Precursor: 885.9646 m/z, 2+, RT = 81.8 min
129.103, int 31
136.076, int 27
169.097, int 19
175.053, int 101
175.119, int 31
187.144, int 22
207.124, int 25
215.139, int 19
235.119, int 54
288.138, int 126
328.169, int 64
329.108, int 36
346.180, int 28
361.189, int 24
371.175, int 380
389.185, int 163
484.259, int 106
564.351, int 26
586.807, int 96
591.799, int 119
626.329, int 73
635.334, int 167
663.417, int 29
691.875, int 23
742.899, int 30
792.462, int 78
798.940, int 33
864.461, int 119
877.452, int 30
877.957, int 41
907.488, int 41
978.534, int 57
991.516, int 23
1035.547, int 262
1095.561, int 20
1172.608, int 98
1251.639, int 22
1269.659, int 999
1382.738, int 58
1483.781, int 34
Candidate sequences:
1) (+43.01)-MLTLPHGADEVYILR [0.99]
Chemical formula: C79H127N21O23S; Monoisotopic mass: 1769.9134 Da; Mass error: +0.7 ppm; Explained intensity: 87%; Bonds covered: 12 of 14; Protein match: Zinc finger protein 644 (ZNF644, Q9H582); Location: 1248-1262; Organism: Homo sapiens; Observed mass: 1769.915 Da
Interpreted peaks: 175.119 = y1, 564.351 = y4, 663.417 = y5, 792.462 = y6, 907.488 = y7, 978.534 = y8, 1035.547 = y9, 1172.608 = y10, 586.807 = y10^2, 1269.659 = y11, 635.334 = y11^2, 1382.738 = y12, 691.875 = y12^2, 1483.781 = y13, 798.940 = y14^2, 175.053 = b1, 288.138 = b2, 389.185 = b3, 1251.639 = y11-18, 626.329 = y11-18^2, 371.175 = b3-18, 484.259 = b4-18, 361.189 = a3, 877.452 = prec-17^2, 187.144 = internal-LT-28, 207.124 = internal-PH-28, 215.139 = internal-LT, 235.119 = internal-PH, 136.076 = immonium Y, 877.957 = prec-17^2 M+1

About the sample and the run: Source organism: Homo sapiens. Recorded for this sample: strain: U2OS; treatment: hydroxyurea; time: 24 h; extract: His10-SUMO-2 conjugate purification (denaturing). The digest was prepared with trypsin. Peptides were fragmented with HCD.